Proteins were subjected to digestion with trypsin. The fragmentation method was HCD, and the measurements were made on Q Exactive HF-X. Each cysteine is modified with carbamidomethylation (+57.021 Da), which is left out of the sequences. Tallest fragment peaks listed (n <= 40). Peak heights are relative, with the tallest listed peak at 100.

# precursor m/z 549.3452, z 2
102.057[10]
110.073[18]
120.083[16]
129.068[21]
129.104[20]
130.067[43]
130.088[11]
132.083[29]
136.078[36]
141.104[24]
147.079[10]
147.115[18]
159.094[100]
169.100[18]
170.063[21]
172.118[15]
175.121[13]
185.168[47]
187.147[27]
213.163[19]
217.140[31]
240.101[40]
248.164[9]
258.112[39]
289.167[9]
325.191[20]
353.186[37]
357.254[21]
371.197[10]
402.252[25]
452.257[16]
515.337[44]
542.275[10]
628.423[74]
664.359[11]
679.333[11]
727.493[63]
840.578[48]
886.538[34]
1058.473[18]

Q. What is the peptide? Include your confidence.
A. EQIVLLLNR (prob. 0.99)

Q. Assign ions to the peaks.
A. 175.12 = y1, 289.17 = y2, 402.25 = y3, 515.34 = y4, 628.42 = y5, 727.49 = y6, 840.58 = y7, 258.11 = b2, 371.20 = b3, 240.10 = b2-H2O, 353.19 = b3-H2O, 452.26 = b4-H2O, 102.06 = a1

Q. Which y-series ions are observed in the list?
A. y1, y2, y3, y4, y5, y6 and y7.

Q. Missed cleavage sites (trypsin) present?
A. Zero.

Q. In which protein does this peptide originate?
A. Replication restart protein PriA (priA, A0AAW8R9G9, Carnobacterium divergens), residues 493 to 501 (shared; other genes: 1).

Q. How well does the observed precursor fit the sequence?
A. Calculated m/z 549.3375 implies an error of +14.0 ppm.